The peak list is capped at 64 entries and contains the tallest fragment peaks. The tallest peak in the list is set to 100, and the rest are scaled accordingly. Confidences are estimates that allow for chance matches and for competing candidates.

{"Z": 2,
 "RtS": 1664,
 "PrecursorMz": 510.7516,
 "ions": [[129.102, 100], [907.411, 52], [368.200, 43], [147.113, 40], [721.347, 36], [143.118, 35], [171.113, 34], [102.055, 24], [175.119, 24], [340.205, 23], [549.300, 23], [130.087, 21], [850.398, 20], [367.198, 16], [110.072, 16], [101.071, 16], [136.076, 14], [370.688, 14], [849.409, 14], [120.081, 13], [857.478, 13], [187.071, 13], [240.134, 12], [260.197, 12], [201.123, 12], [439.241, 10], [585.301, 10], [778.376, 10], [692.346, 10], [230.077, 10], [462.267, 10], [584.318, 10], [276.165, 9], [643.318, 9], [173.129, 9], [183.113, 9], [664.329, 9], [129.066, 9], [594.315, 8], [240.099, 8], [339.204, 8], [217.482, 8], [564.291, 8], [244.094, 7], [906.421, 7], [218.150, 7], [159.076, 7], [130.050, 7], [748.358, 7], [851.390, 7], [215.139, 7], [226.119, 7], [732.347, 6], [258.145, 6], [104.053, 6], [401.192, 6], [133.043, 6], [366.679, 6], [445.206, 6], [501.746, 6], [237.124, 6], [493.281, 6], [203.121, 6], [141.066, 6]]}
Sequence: LGEGDSSVTR [secure, 99%]
PTMs: none
Elemental formula: C40H69N13O18
Matched intensity: 31%
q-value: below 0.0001
Protein match: Sorting nexin-32 (SNX32, Q86XE0)
Taxon: Homo sapiens
Neutral mass: 1019.489 Da
Order not shown by the fragments: S7-V8
Peaks accounted for: 175.119 = y1 | 276.165 = y2 | 462.267 = y4 | 549.300 = y5 | 664.329 = y6 | 721.347 = y7 | 850.398 = y8 | 907.411 = y9 | 171.113 = b2 | 445.206 = y9-H2O 2+ | 143.118 = a2 | 501.746 = precursor-H2O 2+ | 244.094 = internal GEG | 102.055 = immonium E

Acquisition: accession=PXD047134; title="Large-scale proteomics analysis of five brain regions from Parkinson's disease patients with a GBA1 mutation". Species of origin: Homo sapiens. Experimental condition: material: brain tissue; clinical group: idiopathic Parkinson's disease. Digested with trypsin. Fragmentation by HCD; spectra measured on Q Exactive HF.